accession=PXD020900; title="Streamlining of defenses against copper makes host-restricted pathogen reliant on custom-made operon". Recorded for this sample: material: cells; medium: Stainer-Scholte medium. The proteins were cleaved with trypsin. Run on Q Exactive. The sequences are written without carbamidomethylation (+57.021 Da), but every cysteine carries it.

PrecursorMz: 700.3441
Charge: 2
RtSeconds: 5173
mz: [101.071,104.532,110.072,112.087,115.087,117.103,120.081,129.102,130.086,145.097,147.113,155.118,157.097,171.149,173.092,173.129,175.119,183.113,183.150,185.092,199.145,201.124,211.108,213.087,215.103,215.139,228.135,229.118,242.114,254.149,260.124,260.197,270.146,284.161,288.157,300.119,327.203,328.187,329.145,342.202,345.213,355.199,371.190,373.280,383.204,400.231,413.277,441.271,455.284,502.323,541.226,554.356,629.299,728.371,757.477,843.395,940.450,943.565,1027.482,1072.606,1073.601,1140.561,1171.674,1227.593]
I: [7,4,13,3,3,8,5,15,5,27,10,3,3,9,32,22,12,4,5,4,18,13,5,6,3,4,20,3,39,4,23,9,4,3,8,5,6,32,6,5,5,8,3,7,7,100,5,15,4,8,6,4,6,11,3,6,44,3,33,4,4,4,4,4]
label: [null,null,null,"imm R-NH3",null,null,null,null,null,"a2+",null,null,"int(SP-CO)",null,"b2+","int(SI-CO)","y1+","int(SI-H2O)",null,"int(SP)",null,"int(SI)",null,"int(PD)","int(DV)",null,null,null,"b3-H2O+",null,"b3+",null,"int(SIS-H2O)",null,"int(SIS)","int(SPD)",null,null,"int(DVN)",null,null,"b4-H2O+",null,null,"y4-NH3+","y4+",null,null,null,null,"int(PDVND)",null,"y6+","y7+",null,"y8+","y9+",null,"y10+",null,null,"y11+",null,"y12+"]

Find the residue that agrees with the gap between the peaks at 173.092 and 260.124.
The peaks are 87.032 apart, matching serine (S) with residue mass 87.032.

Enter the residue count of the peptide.
Residues: 14.

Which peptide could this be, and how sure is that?
TASISPDVNDPGAR [0.99]
Likely also present: VQVESVQVLNRK [z=2] - 147.113 (y1+), 228.135 (b2+), 327.203 (b3+), 943.565 (y8+), 1072.606 (y9+), 1171.674 (y10+)